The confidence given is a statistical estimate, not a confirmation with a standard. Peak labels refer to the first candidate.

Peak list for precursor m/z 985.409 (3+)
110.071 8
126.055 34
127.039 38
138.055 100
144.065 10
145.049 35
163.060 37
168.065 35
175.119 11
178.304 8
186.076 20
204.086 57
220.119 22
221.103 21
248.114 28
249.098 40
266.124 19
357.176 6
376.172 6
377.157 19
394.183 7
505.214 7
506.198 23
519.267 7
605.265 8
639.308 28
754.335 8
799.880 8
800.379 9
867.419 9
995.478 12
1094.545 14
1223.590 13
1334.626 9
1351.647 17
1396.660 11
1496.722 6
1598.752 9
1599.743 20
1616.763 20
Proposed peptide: unknown
Precursor neutral mass: 2953.205 Da

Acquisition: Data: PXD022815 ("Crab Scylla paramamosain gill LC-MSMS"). The sample originates from Scylla paramamosain. The digest was prepared with trypsin. MS/MS on Orbitrap Fusion Lumos, fragmentation by HCD.